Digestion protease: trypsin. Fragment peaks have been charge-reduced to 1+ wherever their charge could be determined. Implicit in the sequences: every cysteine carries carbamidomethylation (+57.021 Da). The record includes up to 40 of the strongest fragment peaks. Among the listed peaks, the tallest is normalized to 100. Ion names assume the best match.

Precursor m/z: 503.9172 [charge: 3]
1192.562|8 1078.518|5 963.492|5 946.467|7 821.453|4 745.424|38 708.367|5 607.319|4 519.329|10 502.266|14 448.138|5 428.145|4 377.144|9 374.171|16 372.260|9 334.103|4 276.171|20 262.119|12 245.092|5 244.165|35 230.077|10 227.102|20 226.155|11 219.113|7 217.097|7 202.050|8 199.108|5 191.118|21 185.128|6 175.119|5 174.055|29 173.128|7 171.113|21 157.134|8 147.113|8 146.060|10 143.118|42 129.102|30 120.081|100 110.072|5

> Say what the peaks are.
mz,ion
147.113,y1
244.165,y2
372.260,y3
519.329,y4
745.424,y6
963.492,y7
1078.518,y8
1192.562,y9
171.113,b2
129.102,y1-H2O
226.155,y2-H2O
946.467,y7-NH3
143.118,a2
191.118,int AF-CO
199.108,int PE-CO
219.113,int AF
227.102,int PE
230.077,int ND
262.119,int FN
276.171,int FK
334.103,int DW[Dioxidation]
374.171,int PEF
377.144,int FND
502.266,int PEFK
120.081,F immonium

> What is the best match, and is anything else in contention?
VAFNDW[Dioxidation]PEFKPK, probability 0.90

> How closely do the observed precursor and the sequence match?
The expected m/z is 503.9173, making the error -0.1 ppm.

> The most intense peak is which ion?
You are looking at F immonium at m/z 120.081, which corresponds to the immonium ion of phenylalanine.